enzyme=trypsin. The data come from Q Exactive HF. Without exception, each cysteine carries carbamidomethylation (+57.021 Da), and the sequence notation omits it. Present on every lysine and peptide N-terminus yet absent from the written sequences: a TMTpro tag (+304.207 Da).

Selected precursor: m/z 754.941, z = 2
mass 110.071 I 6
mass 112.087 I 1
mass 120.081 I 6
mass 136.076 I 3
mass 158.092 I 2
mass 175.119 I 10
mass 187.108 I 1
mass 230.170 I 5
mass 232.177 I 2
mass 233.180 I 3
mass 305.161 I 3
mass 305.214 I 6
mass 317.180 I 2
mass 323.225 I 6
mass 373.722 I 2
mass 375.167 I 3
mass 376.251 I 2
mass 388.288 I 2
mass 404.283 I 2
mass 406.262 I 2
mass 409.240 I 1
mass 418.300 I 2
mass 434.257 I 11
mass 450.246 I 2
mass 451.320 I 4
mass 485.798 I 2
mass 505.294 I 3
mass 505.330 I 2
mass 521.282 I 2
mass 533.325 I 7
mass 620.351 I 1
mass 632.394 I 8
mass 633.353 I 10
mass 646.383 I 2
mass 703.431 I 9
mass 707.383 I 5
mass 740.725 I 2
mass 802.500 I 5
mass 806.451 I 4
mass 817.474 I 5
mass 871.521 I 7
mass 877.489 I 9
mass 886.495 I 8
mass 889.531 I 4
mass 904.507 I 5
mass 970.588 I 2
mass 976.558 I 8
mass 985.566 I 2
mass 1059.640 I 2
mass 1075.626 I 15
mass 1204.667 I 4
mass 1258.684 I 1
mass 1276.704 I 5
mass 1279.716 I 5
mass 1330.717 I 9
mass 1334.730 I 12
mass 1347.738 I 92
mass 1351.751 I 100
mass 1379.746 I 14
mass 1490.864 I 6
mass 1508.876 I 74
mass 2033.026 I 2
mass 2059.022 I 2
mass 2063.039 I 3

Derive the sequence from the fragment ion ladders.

Taking the precursor at m/z 754.941 with its charge of 2+, we get a neutral mass of 1507.867 Da.

Take water plus a proton (19.018) as the start and read the y series from the C-terminus:
y1 175.119: +156.101 = R
y ion 450.246: +275.127 = perhaps F + Q (order unknown)
y ion 521.282: +71.036 = A
y ion 620.351: +99.069 = V
y ion 707.383: +87.032 = S
y ion 806.451: +99.068 = V
y ion 877.489: +71.038 = A
y ion 976.558: +99.069 = V
y ion 1075.626: +99.068 = V
Going from the last y ion to the whole peptide (MH+): 433.25 = E with the terminal +304.21

b fragments, read from the N-terminus, starting with one proton (1.007):
b1 434.257: +433.250 = E with the terminal +304.21
b2 533.325: +99.068 = V
b3 632.394: +99.069 = V
b4 703.431: +71.037 = A
b5 802.500: +99.069 = V
b6 889.531: +87.031 = S
b8 1059.640: +170.109 = perhaps A + V, or G + L/I (order unknown)

So far the sequence reads EVVAVSVA[275.127]R, with masses in place of the unread parts.

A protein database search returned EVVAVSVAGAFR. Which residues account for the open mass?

Gap 275.127 -> GAF (275.127)
Calculated mass 1507.868 Da; observed 1507.867 Da.

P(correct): 0.99
Ion assignments:
| m/z | ion |
|---|---|
| 175.119 | y(1) |
| 450.246 | y(4) |
| 521.282 | y(5) |
| 620.351 | y(6) |
| 707.383 | y(7) |
| 806.451 | y(8) |
| 877.489 | y(9) |
| 976.558 | y(10) |
| 1075.626 | y(11) |
| 434.257 | b(1) |
| 533.325 | b(2) |
| 632.394 | b(3) |
| 703.431 | b(4) |
| 802.500 | b(5) |
| 889.531 | b(6) |
| 1059.640 | b(8) |
| 158.092 | y(1)-NH3 |
| 305.161 | y(2)-NH3 |
| 871.521 | b(6)-H2O |
| 970.588 | b(7)-H2O |
| 406.262 | a(1) |
| 505.330 | a(2) |
| 1508.876 | parent |
| 112.087 | imm R-NH3 |
| 120.081 | imm F |
| 305.214 | intact tag |